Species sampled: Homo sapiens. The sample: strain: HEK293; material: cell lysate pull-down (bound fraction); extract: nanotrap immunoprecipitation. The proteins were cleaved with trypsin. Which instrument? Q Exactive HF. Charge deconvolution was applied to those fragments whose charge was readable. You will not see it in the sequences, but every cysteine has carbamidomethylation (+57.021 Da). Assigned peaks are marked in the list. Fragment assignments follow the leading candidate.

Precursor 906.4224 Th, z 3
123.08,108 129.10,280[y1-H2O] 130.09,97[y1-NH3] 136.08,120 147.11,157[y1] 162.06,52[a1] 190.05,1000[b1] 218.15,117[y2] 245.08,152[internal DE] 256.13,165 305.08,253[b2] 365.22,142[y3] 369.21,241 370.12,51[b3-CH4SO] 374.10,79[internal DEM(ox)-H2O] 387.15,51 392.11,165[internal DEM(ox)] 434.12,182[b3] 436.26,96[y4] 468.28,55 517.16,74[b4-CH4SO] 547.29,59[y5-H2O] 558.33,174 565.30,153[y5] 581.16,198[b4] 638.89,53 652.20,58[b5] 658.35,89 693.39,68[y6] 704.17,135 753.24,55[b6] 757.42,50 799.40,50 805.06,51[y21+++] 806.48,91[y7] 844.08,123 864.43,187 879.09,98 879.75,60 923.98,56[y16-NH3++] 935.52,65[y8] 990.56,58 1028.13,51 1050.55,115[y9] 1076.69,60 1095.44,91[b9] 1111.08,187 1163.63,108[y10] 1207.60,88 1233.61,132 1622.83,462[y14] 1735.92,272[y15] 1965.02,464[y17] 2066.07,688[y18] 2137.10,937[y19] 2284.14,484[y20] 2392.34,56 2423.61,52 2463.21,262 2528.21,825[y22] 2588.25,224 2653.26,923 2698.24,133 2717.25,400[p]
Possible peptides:
#1 (ac)-M(ox)DEM(ox)ATTQISKDELDELKEAFAK [99%]
Modified residues: acetylation on the N-terminus, oxidation on M1 and oxidation on M4
Elemental formula: C114H185N27O45S2
Intensity explained: 68%
Cleavages seen: 18 of 22
Taxon: Homo sapiens
Measured neutral mass: 2716.245 Da
Order not shown by the fragments: T7-Q8, S10-E13